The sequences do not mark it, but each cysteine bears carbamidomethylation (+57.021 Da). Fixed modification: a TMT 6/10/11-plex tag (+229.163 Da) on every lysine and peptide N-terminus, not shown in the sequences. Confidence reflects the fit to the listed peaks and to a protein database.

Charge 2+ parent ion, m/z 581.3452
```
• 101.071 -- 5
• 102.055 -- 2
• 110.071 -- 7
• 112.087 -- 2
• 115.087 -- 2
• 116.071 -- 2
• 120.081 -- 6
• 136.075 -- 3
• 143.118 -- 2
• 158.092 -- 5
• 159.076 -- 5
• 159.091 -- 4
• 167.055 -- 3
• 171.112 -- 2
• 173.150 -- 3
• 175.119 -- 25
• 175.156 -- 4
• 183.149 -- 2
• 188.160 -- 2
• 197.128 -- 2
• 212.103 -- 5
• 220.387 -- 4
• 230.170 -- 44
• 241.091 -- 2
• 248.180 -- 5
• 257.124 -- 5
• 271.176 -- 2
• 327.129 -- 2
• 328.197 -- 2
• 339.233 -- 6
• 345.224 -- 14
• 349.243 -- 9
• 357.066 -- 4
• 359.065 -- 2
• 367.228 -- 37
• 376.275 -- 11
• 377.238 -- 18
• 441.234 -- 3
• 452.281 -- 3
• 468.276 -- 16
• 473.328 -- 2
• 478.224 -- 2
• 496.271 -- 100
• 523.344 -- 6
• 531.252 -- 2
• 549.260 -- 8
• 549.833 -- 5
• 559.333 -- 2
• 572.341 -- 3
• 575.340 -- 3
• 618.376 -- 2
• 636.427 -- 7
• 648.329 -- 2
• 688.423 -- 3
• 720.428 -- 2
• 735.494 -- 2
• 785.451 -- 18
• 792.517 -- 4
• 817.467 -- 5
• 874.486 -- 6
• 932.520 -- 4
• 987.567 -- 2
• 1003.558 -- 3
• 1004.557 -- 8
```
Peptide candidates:
  FPTIEGIR	very strong
Chemical formula: C51[13C]4H89N12[15N]O14
Calculated monoisotopic mass: 1160.6756 Da
Matched intensity: 36%
Cleavages seen: 6 of 7
Species: Oceanidesulfovibrio marinus
Fragment assignments:
```
• 101.071 -- 5 <?>
• 102.055 -- 2 <E immonium>
• 110.071 -- 7 <?>
• 112.087 -- 2 <R-NH3 immonium>
• 115.087 -- 2 <?>
• 116.071 -- 2 <?>
• 120.081 -- 6 <F immonium>
• 136.075 -- 3 <?>
• 143.118 -- 2 <?>
• 158.092 -- 5 <y_1-NH3+>
• 159.076 -- 5 <?>
• 159.091 -- 4 <?>
• 167.055 -- 3 <?>
• 171.112 -- 2 <?>
• 173.150 -- 3 <?>
• 175.119 -- 25 <y_1+>
• 175.156 -- 4 <?>
• 183.149 -- 2 <?>
• 188.160 -- 2 <?>
• 197.128 -- 2 <?>
• 212.103 -- 5 <?>
• 220.387 -- 4 <?>
• 230.170 -- 44 <tag ion>
• 241.091 -- 2 <?>
• 248.180 -- 5 <?>
• 257.124 -- 5 <?>
• 271.176 -- 2 <y_2-NH3+>
• 327.129 -- 2 <?>
• 328.197 -- 2 <y_3-NH3+>
• 339.233 -- 6 <?>
• 345.224 -- 14 <y_3+>
• 349.243 -- 9 <a_1+>
• 357.066 -- 4 <?>
• 359.065 -- 2 <?>
• 367.228 -- 37 <?>
• 376.275 -- 11 <?>
• 377.238 -- 18 <b_1+>
• 441.234 -- 3 <PTIE internal>
• 452.281 -- 3 <?>
• 468.276 -- 16 <?>
• 473.328 -- 2 <?>
• 478.224 -- 2 <?>
• 496.271 -- 100 <?>
• 523.344 -- 6 <?>
• 531.252 -- 2 <?>
• 549.260 -- 8 <?>
• 549.833 -- 5 <?>
• 559.333 -- 2 <?>
• 572.341 -- 3 <p-H2O++>
• 575.340 -- 3 <b_3+>
• 618.376 -- 2 <?>
• 636.427 -- 7 <?>
• 648.329 -- 2 <?>
• 688.423 -- 3 <b_4+>
• 720.428 -- 2 <?>
• 735.494 -- 2 <?>
• 785.451 -- 18 <y_7+>
• 792.517 -- 4 <?>
• 817.467 -- 5 <b_5+>
• 874.486 -- 6 <b_6+>
• 932.520 -- 4 <?>
• 987.567 -- 2 <b_7+>
• 1003.558 -- 3 <?>
• 1004.557 -- 8 <?>
```

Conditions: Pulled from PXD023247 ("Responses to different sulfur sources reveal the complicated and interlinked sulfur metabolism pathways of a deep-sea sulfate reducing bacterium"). The sample was obtained from Oceanidesulfovibrio marinus. Conditions of this sample: run type: fraction series; strain: CS1; material: cells. Protein digestion was performed with trypsin. MS/MS on Q Exactive Plus, fragmentation by HCD.